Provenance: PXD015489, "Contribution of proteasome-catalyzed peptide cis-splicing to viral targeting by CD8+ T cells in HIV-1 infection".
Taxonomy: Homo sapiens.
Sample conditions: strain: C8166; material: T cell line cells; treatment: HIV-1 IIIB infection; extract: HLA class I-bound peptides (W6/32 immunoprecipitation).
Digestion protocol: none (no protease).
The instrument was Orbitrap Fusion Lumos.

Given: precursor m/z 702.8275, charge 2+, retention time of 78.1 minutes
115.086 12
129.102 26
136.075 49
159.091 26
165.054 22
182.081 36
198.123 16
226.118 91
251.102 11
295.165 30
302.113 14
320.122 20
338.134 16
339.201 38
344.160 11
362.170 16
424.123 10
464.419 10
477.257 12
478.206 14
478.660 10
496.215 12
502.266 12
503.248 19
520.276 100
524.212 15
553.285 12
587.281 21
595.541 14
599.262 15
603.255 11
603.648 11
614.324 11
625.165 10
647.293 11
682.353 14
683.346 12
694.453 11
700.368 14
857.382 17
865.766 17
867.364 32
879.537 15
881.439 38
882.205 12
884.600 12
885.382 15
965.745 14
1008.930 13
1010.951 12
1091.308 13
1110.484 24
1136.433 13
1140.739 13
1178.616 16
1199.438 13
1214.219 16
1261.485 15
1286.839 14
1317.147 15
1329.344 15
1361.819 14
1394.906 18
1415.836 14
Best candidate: YSSWPTYPQLY
Estimated confidence: 0.99
PTMs: none | Molecular formula: C69H89N13O19 | Monoisotopic mass: 1403.6398 Da | Explained intensity: 48% | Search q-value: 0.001 | Protein's organism: Homo sapiens | Neutral mass: 1403.640 Da | Stretches of unproven order: Y1-S2, P5-T6, P8-Q9
Annotation:
m/z 520.276: y4
m/z 136.075: Y immonium
m/z 881.439: y7
m/z 339.201: internal PQL
m/z 182.081: y1
m/z 867.364: b7-H2O
m/z 295.165: y2
m/z 159.091: W immonium
m/z 1110.484: b9
m/z 587.281: internal PTYPQ
m/z 320.122: b3-H2O
m/z 503.248: y4-NH3
m/z 857.382: a7
m/z 362.170: internal PTY
m/z 338.134: b3
m/z 885.382: b7
m/z 524.212: b4
m/z 700.368: internal PTYPQL
m/z 496.215: a4
m/z 502.266: y4-H2O
m/z 683.346: y5
m/z 344.160: internal PTY-H2O
m/z 251.102: b2
m/z 603.255: b5-H2O